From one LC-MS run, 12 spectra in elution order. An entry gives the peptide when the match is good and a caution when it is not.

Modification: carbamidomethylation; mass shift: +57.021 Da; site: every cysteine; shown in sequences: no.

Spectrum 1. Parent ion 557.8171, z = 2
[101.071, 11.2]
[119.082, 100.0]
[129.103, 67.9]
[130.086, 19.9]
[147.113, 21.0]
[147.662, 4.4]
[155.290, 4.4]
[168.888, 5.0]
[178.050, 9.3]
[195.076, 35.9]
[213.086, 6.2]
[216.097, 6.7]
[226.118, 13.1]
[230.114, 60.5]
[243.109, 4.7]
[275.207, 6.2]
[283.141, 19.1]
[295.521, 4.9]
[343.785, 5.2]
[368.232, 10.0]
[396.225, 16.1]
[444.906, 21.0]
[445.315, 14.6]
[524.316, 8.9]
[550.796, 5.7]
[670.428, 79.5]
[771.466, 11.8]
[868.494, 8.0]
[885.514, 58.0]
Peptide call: TQNTPQGLKK (0.99)
PTMs: none
Calculated mass: 1113.6142 Da
Error: +4.9 ppm
Share of listed intensity explained: 68%
Fragment assignments: y(6) = 670.428, y(1)-H2O = 129.103, b(2) = 230.114, y(8) = 885.514, y(1) = 147.113, y(1)-NH3 = 130.086, internal-PQG = 283.141, internal-PQGL = 396.225, y(4) = 445.315, internal-PQ = 226.118, y(7) = 771.466, Imm-Q = 101.071, internal-PQGLK = 524.316, y(8)-NH3 = 868.494, internal-NT = 216.097, b(2)-NH3 = 213.086, y(2) = 275.207, internal-QN = 243.109

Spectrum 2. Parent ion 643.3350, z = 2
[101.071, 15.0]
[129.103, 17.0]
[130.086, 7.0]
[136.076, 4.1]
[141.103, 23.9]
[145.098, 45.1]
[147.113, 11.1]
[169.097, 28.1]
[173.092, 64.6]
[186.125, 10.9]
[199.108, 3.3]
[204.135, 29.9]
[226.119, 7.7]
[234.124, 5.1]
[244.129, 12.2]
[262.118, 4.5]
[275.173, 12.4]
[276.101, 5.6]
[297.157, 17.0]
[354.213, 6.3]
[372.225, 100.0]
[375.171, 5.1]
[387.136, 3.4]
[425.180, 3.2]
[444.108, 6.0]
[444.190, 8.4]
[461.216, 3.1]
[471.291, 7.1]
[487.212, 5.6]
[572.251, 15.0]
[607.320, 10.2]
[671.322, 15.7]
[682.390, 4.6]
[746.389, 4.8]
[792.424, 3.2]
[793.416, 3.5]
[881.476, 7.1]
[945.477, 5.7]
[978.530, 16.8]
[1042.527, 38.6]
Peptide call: TAAPAQM(+15.99)QVPAGK (0.99)
PTMs: oxidation on M7
Calculated mass: 1284.6496 Da
Error: +4.5 ppm
Share of listed intensity explained: 87%
Fragment assignments: y(4) = 372.225, b(2) = 173.092, a(2) = 145.098, y(10) = 1042.527, y(2) = 204.135, internal-AP = 169.097, internal-AP-CO = 141.103, y(1)-H2O = 129.103, internal-PAQ = 297.157, internal-PAQM(+15.99)QV = 671.322, Imm-Q = 101.071, internal-PAQM(+15.99)Q = 572.251, y(3) = 275.173, b(3) = 244.129, y(1) = 147.113, y(2)-H2O = 186.125, internal-PAQM(+15.99) = 444.190, b(3)-H2O = 226.119, y(5) = 471.291, y(1)-NH3 = 130.086, y(4)-H2O = 354.213, y(9) = 945.477, internal-QM(+15.99) = 276.101, internal-M(+15.99)QV = 375.171, y(7) = 746.389, y(7)-CH4SO = 682.390

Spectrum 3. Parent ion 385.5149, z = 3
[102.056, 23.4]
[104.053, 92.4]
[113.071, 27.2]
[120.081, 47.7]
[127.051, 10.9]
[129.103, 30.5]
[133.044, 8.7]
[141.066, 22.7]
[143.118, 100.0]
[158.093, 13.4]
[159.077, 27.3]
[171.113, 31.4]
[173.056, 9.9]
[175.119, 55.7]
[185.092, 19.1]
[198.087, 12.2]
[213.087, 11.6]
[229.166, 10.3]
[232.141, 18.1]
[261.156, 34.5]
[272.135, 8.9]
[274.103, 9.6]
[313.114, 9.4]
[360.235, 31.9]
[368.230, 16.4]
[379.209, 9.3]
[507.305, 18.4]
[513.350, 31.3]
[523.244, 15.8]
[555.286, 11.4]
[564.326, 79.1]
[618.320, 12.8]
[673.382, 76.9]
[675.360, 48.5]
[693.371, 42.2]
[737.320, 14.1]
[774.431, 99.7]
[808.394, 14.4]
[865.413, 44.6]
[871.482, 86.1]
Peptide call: MGTGDEGFGRK (0.99)
PTMs: none
Calculated mass: 1153.5186 Da
Error: +3.7 ppm
Share of listed intensity explained: 37%
Fragment assignments: Imm-M = 104.053, y(5) = 564.326, y(6)-H2O = 675.360, Imm-F = 120.081, y(8) = 865.413, y(6) = 693.371, y(3) = 360.235, y(1)-H2O = 129.103, Imm-E = 102.056, y(4) = 507.305, y(7) = 808.394, internal-TGD = 274.103

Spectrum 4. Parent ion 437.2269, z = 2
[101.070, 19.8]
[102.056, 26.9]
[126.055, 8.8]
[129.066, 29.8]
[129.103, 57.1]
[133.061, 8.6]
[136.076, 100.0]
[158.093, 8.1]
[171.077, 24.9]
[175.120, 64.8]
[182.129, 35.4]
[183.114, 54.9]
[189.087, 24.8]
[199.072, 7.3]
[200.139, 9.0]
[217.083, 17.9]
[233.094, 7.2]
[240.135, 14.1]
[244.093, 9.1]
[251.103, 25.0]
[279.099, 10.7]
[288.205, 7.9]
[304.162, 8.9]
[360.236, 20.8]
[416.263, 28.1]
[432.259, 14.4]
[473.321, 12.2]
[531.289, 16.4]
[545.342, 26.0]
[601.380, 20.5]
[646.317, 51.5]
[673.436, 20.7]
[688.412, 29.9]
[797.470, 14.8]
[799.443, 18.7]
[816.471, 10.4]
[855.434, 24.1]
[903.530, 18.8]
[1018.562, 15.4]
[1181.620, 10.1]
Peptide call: QVDDQLR (0.99)
PTMs: none
Calculated mass: 872.4352 Da
Error: +4.6 ppm
Share of listed intensity explained: 22%
Fragment assignments: y(1) = 175.120, y(5) = 646.317, y(3) = 416.263, a(1) = 101.070, y(4) = 531.289, a(2) = 200.139, y(1)-NH3 = 158.093, y(2) = 288.205
Likely co-fragmented peptide: TDYDQSGAIGKR (3+, m/z 437.55): b(2) = 217.083, y(3) = 360.236, y(4) = 473.321, y(6) = 601.380, y(7) = 688.412, y(8) = 816.471

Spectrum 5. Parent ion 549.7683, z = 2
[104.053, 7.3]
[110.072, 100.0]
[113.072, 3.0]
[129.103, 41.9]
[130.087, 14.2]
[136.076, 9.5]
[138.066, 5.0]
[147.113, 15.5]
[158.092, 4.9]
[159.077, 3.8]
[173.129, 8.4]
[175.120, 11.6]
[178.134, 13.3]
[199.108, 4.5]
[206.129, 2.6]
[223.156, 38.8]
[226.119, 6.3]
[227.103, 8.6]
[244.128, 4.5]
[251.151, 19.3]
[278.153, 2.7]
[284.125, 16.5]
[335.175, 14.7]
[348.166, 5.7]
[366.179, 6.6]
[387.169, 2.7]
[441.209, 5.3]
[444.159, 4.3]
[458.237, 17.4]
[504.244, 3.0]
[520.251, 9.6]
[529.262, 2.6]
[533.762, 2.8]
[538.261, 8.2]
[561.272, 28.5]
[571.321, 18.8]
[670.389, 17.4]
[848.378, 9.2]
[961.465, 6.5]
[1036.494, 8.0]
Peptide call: HLDATPEGMK (0.99)
PTMs: none
Calculated mass: 1097.5175 Da
Error: +4.1 ppm
Share of listed intensity explained: 70%
Fragment assignments: Imm-H = 110.072, y(1)-H2O = 129.103, a(2) = 223.156, y(5) = 561.272, b(2) = 251.151, internal-PEG = 284.125, y(1) = 147.113, y(3) = 335.175, y(1)-NH3 = 130.087, b(5)-H2O = 520.251, y(8) = 848.378, internal-PE = 227.103, b(5) = 538.261, Imm-M = 104.053, b(3) = 366.179, y(9) = 961.465, b(3)-H2O = 348.166, internal-TP = 199.108, y(2) = 278.153

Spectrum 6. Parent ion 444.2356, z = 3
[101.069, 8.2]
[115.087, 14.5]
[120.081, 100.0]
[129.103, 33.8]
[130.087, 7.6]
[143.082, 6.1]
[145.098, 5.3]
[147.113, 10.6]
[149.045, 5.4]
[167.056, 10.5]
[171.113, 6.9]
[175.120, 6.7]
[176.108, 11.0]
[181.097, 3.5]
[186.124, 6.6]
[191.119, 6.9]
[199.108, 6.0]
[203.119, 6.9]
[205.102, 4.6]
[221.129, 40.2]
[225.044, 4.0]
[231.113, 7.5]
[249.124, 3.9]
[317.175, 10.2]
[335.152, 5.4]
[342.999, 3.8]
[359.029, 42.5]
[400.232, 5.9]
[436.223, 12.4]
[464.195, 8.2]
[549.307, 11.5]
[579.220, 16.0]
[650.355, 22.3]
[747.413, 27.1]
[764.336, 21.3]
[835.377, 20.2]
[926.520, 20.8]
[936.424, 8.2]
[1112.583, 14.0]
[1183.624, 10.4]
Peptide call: FAADLQERPAGR (0.90)
PTMs: none
Calculated mass: 1329.6789 Da
Error: +4.5 ppm
Share of listed intensity explained: 29%
Fragment assignments: Imm-F = 120.081, y(8) = 926.520, y(10) = 1112.583, y(11) = 1183.624, a(2) = 191.119, y(1) = 175.120, y(4) = 400.232
Likely co-fragmented peptide: TFFTAGKDECR (3+, m/z 444.54): b(2) = 249.124, y(2) = 335.152, y(3) = 464.195, y(4) = 579.220, y(6) = 764.336, y(7) = 835.377, y(8) = 936.424

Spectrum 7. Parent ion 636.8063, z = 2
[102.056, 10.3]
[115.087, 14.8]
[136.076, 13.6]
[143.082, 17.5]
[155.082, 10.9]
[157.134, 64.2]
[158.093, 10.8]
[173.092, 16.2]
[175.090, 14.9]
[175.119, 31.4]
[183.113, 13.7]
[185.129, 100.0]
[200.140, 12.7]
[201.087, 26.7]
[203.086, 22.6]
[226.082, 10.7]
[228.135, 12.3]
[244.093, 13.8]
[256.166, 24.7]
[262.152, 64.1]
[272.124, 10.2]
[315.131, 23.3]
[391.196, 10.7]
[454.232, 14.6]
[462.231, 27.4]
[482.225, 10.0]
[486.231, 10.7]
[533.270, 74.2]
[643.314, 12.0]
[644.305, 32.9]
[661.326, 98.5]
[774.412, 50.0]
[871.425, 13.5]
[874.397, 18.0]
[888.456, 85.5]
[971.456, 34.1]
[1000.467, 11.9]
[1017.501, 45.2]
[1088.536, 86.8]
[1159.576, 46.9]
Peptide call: MAVPGANEAEQR (0.90)
PTMs: none
Calculated mass: 1271.5928 Da
Error: +4.1 ppm
Share of listed intensity explained: 12%
Fragment assignments: y(9) = 971.456, y(1) = 175.119, b(2) = 203.086, y(8) = 874.397, a(2) = 175.090, y(1)-NH3 = 158.093, y(9)²⁺ = 486.231, Imm-E = 102.056

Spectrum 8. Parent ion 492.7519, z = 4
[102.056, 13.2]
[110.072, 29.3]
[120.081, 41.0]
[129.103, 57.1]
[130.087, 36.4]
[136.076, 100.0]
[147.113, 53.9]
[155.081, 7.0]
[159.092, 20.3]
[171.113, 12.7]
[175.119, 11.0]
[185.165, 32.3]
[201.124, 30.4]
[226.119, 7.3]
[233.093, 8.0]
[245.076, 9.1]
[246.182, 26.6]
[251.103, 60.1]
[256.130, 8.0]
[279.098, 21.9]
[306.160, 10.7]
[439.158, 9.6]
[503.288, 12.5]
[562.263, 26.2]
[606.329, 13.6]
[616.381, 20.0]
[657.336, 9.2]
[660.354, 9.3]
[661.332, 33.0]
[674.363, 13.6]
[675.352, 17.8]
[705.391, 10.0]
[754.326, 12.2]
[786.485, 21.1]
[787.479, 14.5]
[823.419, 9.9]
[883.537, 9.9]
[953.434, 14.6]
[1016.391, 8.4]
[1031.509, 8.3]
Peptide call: VFREEIYDEIQRENK (0.90)
PTMs: none
Calculated mass: 1966.9749 Da
Error: +1.8 ppm
Share of listed intensity explained: 45%
Fragment assignments: Imm-Y = 136.076, y(1)-H2O = 129.103, y(1) = 147.113, Imm-F = 120.081, y(1)-NH3 = 130.087, b(5) = 661.332, internal-FREE = 562.263, y(5) = 674.363, Imm-E = 102.056, y(5)-NH3 = 657.336, y(8) = 1031.509
Likely co-fragmented peptide: TPGLITNLR (2+, m/z 492.80): y(1) = 175.119, b(3) = 256.130, y(5) = 616.381, y(7) = 786.485, y(8) = 883.537

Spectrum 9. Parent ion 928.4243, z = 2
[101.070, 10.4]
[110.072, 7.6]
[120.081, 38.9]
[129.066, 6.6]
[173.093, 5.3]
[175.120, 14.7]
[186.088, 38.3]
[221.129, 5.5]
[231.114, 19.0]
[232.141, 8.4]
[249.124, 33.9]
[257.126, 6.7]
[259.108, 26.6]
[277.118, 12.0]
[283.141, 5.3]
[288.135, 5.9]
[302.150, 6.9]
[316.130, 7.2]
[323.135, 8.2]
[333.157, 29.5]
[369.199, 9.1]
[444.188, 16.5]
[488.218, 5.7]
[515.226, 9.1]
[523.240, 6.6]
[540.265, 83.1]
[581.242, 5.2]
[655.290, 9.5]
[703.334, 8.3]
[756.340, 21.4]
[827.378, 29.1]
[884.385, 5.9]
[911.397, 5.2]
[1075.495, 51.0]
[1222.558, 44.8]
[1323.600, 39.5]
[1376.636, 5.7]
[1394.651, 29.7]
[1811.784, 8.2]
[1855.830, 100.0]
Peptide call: EFGQATFFTATDGNHGR (0.99)
PTMs: none
Calculated mass: 1854.8285 Da
Error: +3.0 ppm
Share of listed intensity explained: 89%
Fragment assignments: prec = 1855.830, y(5) = 540.265, y(10) = 1075.495, y(11) = 1222.558, y(12) = 1323.600, Imm-F = 120.081, internal-GQ = 186.088, a(2) = 249.124, y(13) = 1394.651, internal-FGQ = 333.157, y(8) = 827.378, b(2)-H2O = 259.108, y(7) = 756.340, b(4)-H2O = 444.188, y(1) = 175.120, b(2) = 277.118, Imm-Q = 101.070, y(6) = 655.290, b(5)-H2O = 515.226, y(3) = 369.199, y(2) = 232.141, Imm-H = 110.072, b(3)-H2O = 316.130, internal-GQA = 257.126, y(5)-NH3 = 523.240, y(13)-H2O = 1376.636, internal-AT = 173.093, b(8)-NH3 = 911.397

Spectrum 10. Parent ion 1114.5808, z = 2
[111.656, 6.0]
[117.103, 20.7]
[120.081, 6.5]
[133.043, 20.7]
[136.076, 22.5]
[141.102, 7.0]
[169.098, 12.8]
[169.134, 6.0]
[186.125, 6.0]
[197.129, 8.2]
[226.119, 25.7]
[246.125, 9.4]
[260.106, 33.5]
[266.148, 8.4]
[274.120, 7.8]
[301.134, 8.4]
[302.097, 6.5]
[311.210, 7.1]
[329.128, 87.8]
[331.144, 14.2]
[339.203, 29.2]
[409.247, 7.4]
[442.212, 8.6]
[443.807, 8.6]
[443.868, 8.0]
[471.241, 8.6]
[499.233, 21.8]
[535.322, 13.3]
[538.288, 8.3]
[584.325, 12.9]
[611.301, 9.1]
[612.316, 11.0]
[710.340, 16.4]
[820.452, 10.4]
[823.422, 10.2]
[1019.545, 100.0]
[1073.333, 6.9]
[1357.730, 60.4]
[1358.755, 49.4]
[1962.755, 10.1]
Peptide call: VCPACLGLPGALPVIGDEYVK (0.90)
PTMs: only the fixed ones
Calculated mass: 2227.1381 Da
Error: +4.0 ppm
Share of listed intensity explained: 69%
Fragment assignments: y(9) = 1019.545, internal-CPA = 329.128, y(13) = 1357.730, b(2) = 260.106, internal-LPGA = 339.203, internal-PGA = 226.119, Imm-Y = 136.076, internal-PACLG = 499.233, Imm-C(cam) = 133.043, y(6) = 710.340, internal-CLG = 331.144, internal-PGALPV = 535.322, internal-PACLGL = 612.316, y(7) = 823.422, internal-PVIGDE = 611.301, internal-PACL = 442.212, y(4) = 538.288, y(3) = 409.247, internal-GDE = 302.097

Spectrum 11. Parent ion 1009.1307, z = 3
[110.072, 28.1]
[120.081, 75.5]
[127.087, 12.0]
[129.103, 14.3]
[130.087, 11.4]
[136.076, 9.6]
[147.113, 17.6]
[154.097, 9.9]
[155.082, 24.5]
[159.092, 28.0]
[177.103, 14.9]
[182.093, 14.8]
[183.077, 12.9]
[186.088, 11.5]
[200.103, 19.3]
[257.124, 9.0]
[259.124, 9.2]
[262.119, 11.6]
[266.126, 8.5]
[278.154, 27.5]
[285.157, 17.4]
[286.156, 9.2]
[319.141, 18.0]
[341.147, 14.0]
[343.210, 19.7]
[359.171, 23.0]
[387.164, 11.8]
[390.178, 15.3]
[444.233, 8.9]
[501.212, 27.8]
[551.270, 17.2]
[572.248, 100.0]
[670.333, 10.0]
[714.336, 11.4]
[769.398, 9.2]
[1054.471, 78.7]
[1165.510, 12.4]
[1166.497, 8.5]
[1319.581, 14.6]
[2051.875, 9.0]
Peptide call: QAGFNAVVWSTLDDMAHQPNEYCIMK (0.90)
PTMs: only the fixed ones
Calculated mass: 3024.3568 Da
Error: +4.4 ppm
Share of listed intensity explained: 83%
Fragment assignments: b(6)-NH3 = 572.248, y(8) = 1054.471, Imm-F = 120.081, Imm-H = 110.072, Imm-W = 159.092, b(5)-NH3 = 501.212, y(2) = 278.154, b(2) = 200.103, internal-GFN = 319.141, y(1) = 147.113, internal-NAV = 285.157, y(4) = 551.270, internal-AGFN = 390.178, b(2)-H2O = 182.093, y(10) = 1319.581, y(1)-H2O = 129.103, internal-PNE = 341.147, b(2)-NH3 = 183.077, y(9)-NH3 = 1165.510, b(4)-NH3 = 387.164, internal-FN = 262.119, internal-NA = 186.088, y(1)-NH3 = 130.087, y(5) = 714.336, b(7)-H2O = 670.333, Imm-Y = 136.076, internal-VW = 286.156, b(8)-H2O = 769.398, b(3) = 257.124, internal-HQ = 266.126

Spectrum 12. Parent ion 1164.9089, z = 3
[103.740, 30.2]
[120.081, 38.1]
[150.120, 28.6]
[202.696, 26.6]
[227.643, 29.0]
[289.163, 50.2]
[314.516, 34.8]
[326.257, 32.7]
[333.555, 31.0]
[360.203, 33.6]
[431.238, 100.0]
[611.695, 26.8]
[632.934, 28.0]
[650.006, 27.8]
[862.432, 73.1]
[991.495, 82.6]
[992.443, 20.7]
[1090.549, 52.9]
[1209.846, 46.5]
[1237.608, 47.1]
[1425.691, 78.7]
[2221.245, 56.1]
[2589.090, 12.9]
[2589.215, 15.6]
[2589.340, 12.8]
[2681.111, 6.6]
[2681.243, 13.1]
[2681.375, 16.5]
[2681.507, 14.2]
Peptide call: QALLSDAIGTVFGAM(+15.99)MGTSTVTSFVESTSGVAAGGR (0.45); alternatively QALLSDAIGTVFGAMM(+15.99)GTSTVTSFVESTSGVAAGGR (0.45)
Fragment assignments, assuming the first: y(5) = 431.238, y(11) = 991.495, y(15) = 1425.691, y(10) = 862.432, y(12) = 1090.549, y(3) = 289.163, y(13) = 1237.608, Imm-F = 120.081, y(4) = 360.203, y(28) = 2681.243

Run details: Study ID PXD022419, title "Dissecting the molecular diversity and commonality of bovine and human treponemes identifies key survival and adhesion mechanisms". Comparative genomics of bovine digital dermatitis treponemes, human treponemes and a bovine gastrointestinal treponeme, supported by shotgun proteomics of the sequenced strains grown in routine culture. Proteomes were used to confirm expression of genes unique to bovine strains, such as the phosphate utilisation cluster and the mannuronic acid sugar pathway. Sample conditions: material: cell pellet. Protein digestion was performed with trypsin. The experiment used Q Exactive as its mass spectrometer.